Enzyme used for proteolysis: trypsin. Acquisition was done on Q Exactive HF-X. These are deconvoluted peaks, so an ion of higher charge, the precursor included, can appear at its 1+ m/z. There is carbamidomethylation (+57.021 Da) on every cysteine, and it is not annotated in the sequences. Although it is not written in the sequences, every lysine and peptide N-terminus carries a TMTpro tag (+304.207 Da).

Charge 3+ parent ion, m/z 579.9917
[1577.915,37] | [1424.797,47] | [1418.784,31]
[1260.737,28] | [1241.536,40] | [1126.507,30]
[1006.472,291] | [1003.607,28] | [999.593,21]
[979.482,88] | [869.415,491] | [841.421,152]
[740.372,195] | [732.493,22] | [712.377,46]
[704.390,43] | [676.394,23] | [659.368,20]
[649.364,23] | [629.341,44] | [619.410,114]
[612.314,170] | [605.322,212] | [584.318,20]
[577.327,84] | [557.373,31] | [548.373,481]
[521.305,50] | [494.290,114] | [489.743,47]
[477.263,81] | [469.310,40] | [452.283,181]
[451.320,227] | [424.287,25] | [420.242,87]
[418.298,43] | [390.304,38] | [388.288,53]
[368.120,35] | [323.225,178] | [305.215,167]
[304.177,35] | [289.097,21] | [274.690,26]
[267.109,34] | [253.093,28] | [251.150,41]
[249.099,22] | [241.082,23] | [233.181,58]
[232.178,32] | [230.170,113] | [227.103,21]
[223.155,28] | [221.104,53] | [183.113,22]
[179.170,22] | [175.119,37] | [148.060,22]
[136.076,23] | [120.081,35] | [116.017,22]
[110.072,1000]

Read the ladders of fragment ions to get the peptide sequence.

The precursor has m/z 579.9917 and charge 3+, which gives a neutral mass of 1736.953 Da.

Reading the y ions from the C-terminus, with water plus a proton (19.018) as the start:
y1 451.320: +432.302 = K(+304.21)
y2 548.373: +97.053 = P
y3 619.410: +71.037 = A
y4 732.493: +113.083 = L/I
The gap from the last y ion to the whole peptide (MH+) is 1005.47, which corresponds to a stretch of undetermined residues

We read the b series from the N-terminus, starting from a proton (1.007):
b1 452.283: +451.276 = F with the terminal +304.21
b2 612.314: +160.031 = C(+57.02)
b3 740.372: +128.058 = Q
b4 869.415: +129.043 = E
b5 1006.472: +137.057 = H

With a calculated mass of 1736.953 Da, FCQEHLAPK is the matched peptide. Caveat: nothing in these steps tells L from I.

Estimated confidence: 99%
Peaks accounted for: {"451.320": "y1", "548.373": "y2", "274.690": "y2++", "619.410": "y3", "732.493": "y4", "452.283": "b1", "612.314": "b2", "740.372": "b3", "869.415": "b4", "1006.472": "b5", "424.287": "a1", "584.318": "a2", "712.377": "a3", "841.421": "a4", "223.155": "HL-CO internal", "249.099": "EH-H2O internal", "251.150": "HL internal", "267.109": "EH internal", "289.097": "CQ internal", "110.072": "H immonium", "120.081": "F immonium", "305.215": "whole tag"}